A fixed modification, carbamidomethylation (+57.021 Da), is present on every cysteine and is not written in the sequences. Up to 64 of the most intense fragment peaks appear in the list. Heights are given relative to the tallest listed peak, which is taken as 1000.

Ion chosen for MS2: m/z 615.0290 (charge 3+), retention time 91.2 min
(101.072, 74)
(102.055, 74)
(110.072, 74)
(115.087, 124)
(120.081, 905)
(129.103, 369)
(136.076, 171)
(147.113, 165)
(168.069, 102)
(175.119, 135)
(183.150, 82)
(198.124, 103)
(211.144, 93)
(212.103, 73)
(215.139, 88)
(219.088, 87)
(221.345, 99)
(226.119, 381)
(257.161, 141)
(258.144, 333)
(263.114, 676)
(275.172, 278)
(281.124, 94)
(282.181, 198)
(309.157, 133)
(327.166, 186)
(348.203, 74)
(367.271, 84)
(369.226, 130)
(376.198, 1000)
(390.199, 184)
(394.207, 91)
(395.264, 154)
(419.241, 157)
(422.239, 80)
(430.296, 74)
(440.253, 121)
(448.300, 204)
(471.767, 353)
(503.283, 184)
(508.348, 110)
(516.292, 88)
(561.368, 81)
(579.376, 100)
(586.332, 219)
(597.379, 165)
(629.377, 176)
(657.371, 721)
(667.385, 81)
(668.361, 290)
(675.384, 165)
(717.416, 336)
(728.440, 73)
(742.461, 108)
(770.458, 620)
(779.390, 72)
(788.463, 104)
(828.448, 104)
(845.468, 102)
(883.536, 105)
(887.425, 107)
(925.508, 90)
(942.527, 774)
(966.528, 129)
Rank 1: [+42.0106]-THLPLALLPQTLLDQK
Probability: 99%
Mods: acetylation on the N-terminus
Error: +2.0 ppm
Explained intensity: 72%
Assignments: b_3-H2O+ at 376.198, y_8+ at 942.527, b_6-H2O+ at 657.371, b_2-H2O+ at 263.114, b_7-H2O+ at 770.458, PQ internal at 226.119, y_1-H2O+ at 129.103, y_8++ at 471.767, y_6+ at 717.416, y_2-NH3+ at 258.144, PQTLLD internal at 668.361, y_2+ at 275.172, b_5-H2O+ at 586.332, PLA internal at 282.181, PQT internal at 327.166, y_4+ at 503.283, y_3+ at 390.199, y_1+ at 147.113, b_6+ at 675.384, LPLA internal at 395.264, y_2-H2O+ at 257.161, PQT-H2O internal at 309.157, LPQT internal at 440.253, PLALL internal at 508.348, b_8-H2O+ at 883.536, b_7+ at 788.463, y_7-NH3+ at 828.448, PQ-CO internal at 198.124, y_7+ at 845.468, b_2+ at 281.124, LP internal at 211.144, b_3+ at 394.207, y_8-NH3+ at 925.508, TL internal at 215.139, LP-CO internal at 183.150, HLP internal at 348.203, imm Q at 101.072, imm H at 110.072

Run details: Organism: Homo sapiens. Sample conditions: material: liver tissue; method: LC-MS/MS, Q Exactive HF. Protein cleavage by trypsin. Fragmented using HCD.